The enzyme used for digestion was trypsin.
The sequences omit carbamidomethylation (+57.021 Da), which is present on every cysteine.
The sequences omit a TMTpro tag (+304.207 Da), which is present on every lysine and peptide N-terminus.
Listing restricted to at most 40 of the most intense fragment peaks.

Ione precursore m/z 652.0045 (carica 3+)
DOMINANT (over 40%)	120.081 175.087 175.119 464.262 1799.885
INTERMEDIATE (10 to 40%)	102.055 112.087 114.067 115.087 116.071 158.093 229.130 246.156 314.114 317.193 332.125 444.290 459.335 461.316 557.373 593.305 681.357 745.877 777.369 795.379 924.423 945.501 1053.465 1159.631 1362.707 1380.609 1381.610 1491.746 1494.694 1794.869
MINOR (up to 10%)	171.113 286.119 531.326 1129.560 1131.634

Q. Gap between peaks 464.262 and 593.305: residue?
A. Difference 129.043, in line with glutamate (E) (residue mass 129.043).

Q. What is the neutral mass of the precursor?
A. Take the m/z, subtract 1.00728, multiply what remains by 3, and you get 1952.992 Da.

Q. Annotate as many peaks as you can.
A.
m/z 102.06: imm. E
m/z 112.09: imm. R-NH3
m/z 120.08: imm. F
m/z 158.09: y1-NH3
m/z 175.12: y1
m/z 229.13: y2-NH3
m/z 246.16: y2
m/z 314.11: int EW[+15.9949]-H2O
m/z 317.19: y3
m/z 332.13: int EW[+15.9949]
m/z 461.32: b1
m/z 464.26: y4
m/z 557.37: b2-NH3
m/z 593.31: y5
m/z 681.36: b8(2+)
m/z 745.88: b9(2+)
m/z 777.37: y6-H2O
m/z 795.38: y6
m/z 924.42: y7
m/z 1053.47: y8
m/z 1131.63: a7
m/z 1159.63: b7
m/z 1380.61: y11

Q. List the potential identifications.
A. RLPTEEEW[+15.9949]EFAAR, 0.90

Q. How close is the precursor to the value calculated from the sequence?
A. Since the calculated m/z is 652.0045, the error works out to 0.0 ppm.